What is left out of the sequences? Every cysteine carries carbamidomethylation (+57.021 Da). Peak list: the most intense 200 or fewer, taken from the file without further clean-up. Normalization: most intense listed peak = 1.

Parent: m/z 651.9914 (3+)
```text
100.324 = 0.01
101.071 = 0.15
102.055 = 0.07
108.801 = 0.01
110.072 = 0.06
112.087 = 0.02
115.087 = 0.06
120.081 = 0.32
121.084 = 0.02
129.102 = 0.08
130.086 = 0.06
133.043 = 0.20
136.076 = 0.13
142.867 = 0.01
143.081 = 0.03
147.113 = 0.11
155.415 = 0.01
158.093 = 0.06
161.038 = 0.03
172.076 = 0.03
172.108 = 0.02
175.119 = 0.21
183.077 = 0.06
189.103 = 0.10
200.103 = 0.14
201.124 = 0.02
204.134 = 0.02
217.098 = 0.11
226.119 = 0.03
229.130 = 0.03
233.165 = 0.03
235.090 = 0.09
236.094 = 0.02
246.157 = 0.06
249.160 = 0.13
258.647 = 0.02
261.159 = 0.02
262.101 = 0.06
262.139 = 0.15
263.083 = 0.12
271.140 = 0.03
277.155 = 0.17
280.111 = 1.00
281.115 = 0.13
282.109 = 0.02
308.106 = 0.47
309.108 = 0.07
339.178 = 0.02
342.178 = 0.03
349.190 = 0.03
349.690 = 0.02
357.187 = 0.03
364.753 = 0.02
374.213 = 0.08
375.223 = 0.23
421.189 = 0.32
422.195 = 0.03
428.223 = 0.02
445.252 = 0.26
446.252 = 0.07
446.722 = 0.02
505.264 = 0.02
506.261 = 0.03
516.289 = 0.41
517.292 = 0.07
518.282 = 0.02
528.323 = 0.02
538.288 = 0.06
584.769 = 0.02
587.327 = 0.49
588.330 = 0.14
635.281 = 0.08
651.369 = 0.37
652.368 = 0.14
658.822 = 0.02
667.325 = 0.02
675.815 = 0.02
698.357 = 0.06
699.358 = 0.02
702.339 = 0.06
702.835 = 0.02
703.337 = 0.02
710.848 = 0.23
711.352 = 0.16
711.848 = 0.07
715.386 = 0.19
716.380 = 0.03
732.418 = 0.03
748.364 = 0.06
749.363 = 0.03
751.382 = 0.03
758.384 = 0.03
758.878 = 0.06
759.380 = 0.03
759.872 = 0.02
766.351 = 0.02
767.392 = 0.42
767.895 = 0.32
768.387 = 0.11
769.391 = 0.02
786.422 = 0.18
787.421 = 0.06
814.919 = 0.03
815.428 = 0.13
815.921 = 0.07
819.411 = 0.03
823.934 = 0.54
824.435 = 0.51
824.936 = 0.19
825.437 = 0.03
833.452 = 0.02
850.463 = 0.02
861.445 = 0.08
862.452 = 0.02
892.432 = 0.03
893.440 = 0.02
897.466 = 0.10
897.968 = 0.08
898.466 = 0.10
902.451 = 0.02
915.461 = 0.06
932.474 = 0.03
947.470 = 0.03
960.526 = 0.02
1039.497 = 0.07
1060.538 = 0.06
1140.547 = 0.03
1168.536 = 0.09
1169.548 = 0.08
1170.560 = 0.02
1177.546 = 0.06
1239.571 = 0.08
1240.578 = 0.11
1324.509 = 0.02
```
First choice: CFLLSRDFEAQAAAQAR [99%]
Modified residues: only the fixed ones
Molecular formula: C84H132N26O26S
Calculated mass: 1952.9527 Da
Bonds covered: 16 of 16
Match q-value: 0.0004
From protein: C-type lectin domain family 11 member A (CLEC11A, Q9Y240)
Organism: Homo sapiens
Matched peaks:
- y1, 175.12
- y2, 246.16
- y3, 374.21
- y4, 445.25
- y5, 516.29
- y5++, 258.65
- y6, 587.33
- y7, 715.39
- y8, 786.42
- y9, 915.46
- y11, 1177.55
- y12++, 667.33
- y13++, 710.85
- y14++, 767.39
- y15++, 823.93
- y16++, 897.47
- b2, 308.11
- b3, 421.19
- b7, 892.43
- b7++, 446.72
- b8, 1039.50
- b9, 1168.54
- b9++, 584.77
- b10, 1239.57
- y1-NH3, 158.09
- y2-NH3, 229.13
- y3-NH3, 357.19
- y4-NH3, 428.22
- y7-NH3, 698.36
- y12-NH3++, 658.82
- y13-NH3++, 702.34
- y14-H2O++, 758.38
- y14-NH3++, 758.88
- y15-H2O++, 814.92
- y15-NH3++, 815.43
- b11-NH3++, 675.82
- a1, 133.04
- a2, 280.11
- a9, 1140.55
- internal AA-CO, 115.09
- internal AA, 143.08
- internal AQ-CO, 172.11
- internal AQ, 200.10
- internal LS, 201.12
- internal FL-CO, 233.17
- internal FL, 261.16
- internal AQA, 271.14
- internal AQAA, 342.18
- immonium Q, 101.07
- immonium E, 102.06
- immonium R-NH3, 112.09
- immonium F, 120.08
- immonium F isotope, 121.08
- a2 isotope, 281.12
- b2 isotope, 309.11
- b3 isotope, 422.20
- y4 isotope, 446.25
- y5 isotope, 517.29
- y6 isotope, 588.33
- y7-NH3 isotope, 699.36
- y13-NH3++ isotope, 702.84
- y13-NH3++ 2nd isotope, 703.34
- y13++ isotope, 711.35
- y13++ 2nd isotope, 711.85
- y14-NH3++ isotope, 759.38
- y14++ isotope, 767.90
- y8 isotope, 787.42
- y15++ isotope, 824.44
- y15++ 2nd isotope, 824.94
- y15++ 3rd isotope, 825.44
- b7 isotope, 893.44
- y16++ isotope, 897.97
- y16++ 2nd isotope, 898.47
- b9 isotope, 1169.55
- b9 2nd isotope, 1170.56
- b10 isotope, 1240.58

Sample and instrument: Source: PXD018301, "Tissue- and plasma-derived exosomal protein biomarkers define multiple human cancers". The study covers Homo sapiens and Mus musculus. The study profiles the proteome of exosomes and exomeres from cancer cell lines, tissue explants, plasma and other bodily fluids to find pan-exosome markers and cancer-specific exosomal protein biomarkers. Sample details: material: exosomes from cell culture supernatant; extract: sequential ultracentrifugation, tryptic digest. Proteolysis was carried out with trypsin. Fragmentation method: HCD.